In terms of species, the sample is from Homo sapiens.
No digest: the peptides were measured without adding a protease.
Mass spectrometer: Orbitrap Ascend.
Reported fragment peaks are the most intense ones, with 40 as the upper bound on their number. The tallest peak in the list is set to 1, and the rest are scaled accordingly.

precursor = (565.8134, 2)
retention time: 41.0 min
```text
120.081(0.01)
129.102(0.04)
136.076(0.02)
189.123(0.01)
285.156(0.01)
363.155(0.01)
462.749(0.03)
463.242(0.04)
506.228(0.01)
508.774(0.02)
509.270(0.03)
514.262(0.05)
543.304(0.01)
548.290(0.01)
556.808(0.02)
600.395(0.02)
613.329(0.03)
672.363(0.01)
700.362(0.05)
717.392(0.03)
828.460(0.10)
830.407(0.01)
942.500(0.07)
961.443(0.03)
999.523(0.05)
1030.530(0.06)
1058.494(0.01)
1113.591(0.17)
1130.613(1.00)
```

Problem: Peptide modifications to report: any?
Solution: Negative.

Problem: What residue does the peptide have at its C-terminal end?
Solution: Leucine or isoleucine (L/I)

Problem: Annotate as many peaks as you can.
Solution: y2 (189.123), y3-18 (285.156), b8-18(2+) (462.749), b8-17(2+) (463.242), b4 (514.262), prec-18(2+) (556.808), b5 (613.329), a6 (672.363), b6 (700.362), b7 (828.460), b8 (942.500), b9 (999.523), prec (1130.613)

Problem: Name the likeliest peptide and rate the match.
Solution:
* RELDVSKNGI (99%)

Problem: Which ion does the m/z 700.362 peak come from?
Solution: The annotation at m/z 700.362 is b6, which stands for the first 6 residues (RELDVS), charge 1+.

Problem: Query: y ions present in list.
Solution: y2.